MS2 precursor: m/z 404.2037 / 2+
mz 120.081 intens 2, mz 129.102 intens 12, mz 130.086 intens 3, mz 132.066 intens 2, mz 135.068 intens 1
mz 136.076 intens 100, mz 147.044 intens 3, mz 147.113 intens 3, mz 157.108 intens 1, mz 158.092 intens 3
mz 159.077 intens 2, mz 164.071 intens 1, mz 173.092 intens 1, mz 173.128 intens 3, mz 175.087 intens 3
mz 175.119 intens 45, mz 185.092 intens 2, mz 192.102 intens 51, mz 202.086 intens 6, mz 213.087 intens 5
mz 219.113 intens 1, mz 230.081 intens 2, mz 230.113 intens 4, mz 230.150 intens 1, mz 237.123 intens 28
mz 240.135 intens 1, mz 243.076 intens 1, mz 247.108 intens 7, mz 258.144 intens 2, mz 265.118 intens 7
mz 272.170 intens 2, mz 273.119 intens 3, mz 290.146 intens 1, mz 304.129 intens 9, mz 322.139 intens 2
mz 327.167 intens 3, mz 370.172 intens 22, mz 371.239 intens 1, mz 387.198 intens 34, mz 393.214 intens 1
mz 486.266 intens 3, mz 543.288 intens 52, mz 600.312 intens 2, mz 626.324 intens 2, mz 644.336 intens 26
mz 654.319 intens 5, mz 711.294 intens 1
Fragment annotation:
y1 +R	175.119
y2 +D	290.146
y3 +P	387.198
y4 +V	486.266
y5 +G	543.288
y6 +T	644.336
b2 +YT	265.118
b3 +G	322.139
y1-H2O	157.108
y1-NH3	158.092
y2-NH3	273.119
y3-NH3	370.172
y6-H2O	626.324
b2-H2O	247.108
b3-H2O	304.129
a2	237.123
int. TG	159.077
int. PD-CO	185.092
int. PD	213.087
int. TGV-H2O	240.135
int. TGV	258.144
immonium Y	136.076
ID: YTGVPDR
Estimated confidence: very strong, 99%
Molecular formula: C35H54N10O12
Precursor error: +0.7 ppm
Intensity explained: 75%
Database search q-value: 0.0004
Measured neutral mass: 806.393 Da
Order not fixed by the main ion series: none

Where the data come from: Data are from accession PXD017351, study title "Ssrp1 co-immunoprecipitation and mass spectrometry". Biological source: Mus musculus. Sample conditions: strain: E14 embryonic stem cells; material: cells; treatment: bait: 3HA-Ssrp1; extract: anti-HA immunoprecipitation. Protease for the digest: trypsin. Acquired on Q Exactive with HCD.